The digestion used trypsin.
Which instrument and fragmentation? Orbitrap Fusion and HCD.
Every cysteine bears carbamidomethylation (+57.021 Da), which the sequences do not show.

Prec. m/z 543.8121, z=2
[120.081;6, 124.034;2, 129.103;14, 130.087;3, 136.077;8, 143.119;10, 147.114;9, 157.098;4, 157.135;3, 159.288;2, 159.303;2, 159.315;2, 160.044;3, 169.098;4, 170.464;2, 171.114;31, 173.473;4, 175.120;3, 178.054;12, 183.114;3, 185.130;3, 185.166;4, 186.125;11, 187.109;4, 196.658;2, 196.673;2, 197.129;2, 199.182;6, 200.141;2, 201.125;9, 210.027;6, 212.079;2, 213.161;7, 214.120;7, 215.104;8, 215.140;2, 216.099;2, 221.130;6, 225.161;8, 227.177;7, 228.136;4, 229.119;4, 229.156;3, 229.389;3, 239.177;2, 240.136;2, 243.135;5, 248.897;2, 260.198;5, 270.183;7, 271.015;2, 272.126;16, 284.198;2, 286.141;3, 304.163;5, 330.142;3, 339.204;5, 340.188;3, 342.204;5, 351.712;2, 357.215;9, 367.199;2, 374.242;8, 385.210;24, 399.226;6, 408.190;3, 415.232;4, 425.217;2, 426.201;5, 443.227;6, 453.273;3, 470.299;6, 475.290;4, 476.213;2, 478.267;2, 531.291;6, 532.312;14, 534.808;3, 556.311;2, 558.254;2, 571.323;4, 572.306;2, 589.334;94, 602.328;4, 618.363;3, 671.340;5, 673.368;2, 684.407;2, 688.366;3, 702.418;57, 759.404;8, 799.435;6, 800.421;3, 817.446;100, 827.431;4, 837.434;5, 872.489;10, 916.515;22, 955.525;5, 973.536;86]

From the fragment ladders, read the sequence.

For precursor m/z 543.8121 and charge 2+: neutral mass 1085.610 Da.

The y ladder begins at 19.018 (water plus a proton) and is read from the C-terminus:
y1 147.114: +128.096 = K
y2 260.198: +113.084 = L/I
y3 374.242: +114.044 = N
y4 475.290: +101.048 = T
y5 532.312: +57.022 = G
y6 589.334: +57.022 = G
y7 702.418: +113.084 = L/I
y8 817.446: +115.028 = D
y9 916.515: +99.069 = V
y10 973.536: +57.021 = G
Remainder from the last y ion to MH+: 113.08 = L/I

The b-ion series, read from the N-terminus, with a start of 1.007 (one proton):
b2 171.114: +170.107 = a gap, perhaps A + V, or G + L/I
b3 270.183: +99.069 = V
b4 385.210: +115.027 = D
b ion 827.431: +442.221 = a gap (residues unknown)
Step from the last b ion to MH+ less water: 241.18 = a gap, perhaps K + L/I

The matching sequence is IGVDLGGTNLK, which has a calculated mass of 1085.608 Da. The steps do not tell L from I, so the letters chosen there are not shown by the ladders.

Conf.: 99%
Explained peaks:
129.103	y1-H2O
130.087	y1-NH3
143.119	a2
147.114	y1
157.098	GV internal
171.114	b2
187.109	VD-CO internal
200.141	NL-CO internal
201.125	DL-CO internal
215.104	VD internal
216.099	TN internal
228.136	NL internal
229.119	DL internal
260.198	y2
270.183	b3
272.126	GVD internal
286.141	DLG internal
330.142	GGTN internal
351.712	y7²⁺
357.215	y3-NH3
367.199	b4-H2O
374.242	y3
385.210	b4
475.290	y4
478.267	y10-H2O²⁺
532.312	y5
534.808	precursor-H2O²⁺
571.323	y6-H2O
572.306	y6-NH3
589.334	y6
684.407	y7-H2O
702.418	y7
799.435	y8-H2O
800.421	y8-NH3
817.446	y8
827.431	b9
916.515	y9
955.525	y10-H2O
973.536	y10